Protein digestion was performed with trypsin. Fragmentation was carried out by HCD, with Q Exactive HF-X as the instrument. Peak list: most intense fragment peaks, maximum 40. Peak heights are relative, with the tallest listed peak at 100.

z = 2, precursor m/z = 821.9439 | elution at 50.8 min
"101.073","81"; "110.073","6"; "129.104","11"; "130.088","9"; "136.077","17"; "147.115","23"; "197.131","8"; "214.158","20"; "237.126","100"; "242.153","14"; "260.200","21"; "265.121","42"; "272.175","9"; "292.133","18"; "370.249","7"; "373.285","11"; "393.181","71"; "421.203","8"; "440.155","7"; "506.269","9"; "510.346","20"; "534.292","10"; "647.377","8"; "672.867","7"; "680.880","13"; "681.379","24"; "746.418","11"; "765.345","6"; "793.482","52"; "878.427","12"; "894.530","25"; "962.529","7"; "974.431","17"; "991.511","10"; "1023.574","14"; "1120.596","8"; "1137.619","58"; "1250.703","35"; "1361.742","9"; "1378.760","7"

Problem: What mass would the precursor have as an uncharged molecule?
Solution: Multiplying (m/z − 1.00728) by 2 gives a neutral mass of 1641.873 Da.

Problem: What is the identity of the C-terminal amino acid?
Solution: K, lysine.

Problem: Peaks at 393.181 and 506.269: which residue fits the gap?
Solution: Between the peaks lies a gap of 113.088, matching leucine or isoleucine (L/I), for which the residue mass is 113.084.

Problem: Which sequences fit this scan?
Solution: TYQINETPWHILK, almost certain

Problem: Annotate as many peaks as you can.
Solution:
ion	m/z
a2	237.126
Q immonium	101.073
b3	393.181
y9	1137.619
y6	793.482
b2	265.121
y10	1250.703
y7	894.530
y11-NH3++	681.379
y1	147.115
y2	260.200
y4	510.346
QI-CO internal	214.158
YQ internal	292.133
Y immonium	136.077
y8	1023.574
QI internal	242.153
y11-H2O++	680.880
y3	373.285
y1-H2O	129.104
PWHI internal	534.292
y1-NH3	130.088
b4	506.269
y11-NH3	1361.742
y9-NH3	1120.596
PWH internal	421.203
PWHIL internal	647.377
y11	1378.760
H immonium	110.073

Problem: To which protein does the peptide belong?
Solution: Glycerophosphodiester phosphodiesterase (KII88_04000, A0AB35FZ69, Leuconostoc gelidum), residues 365 to 377; the same sequence is also encoded elsewhere (other genes: 2).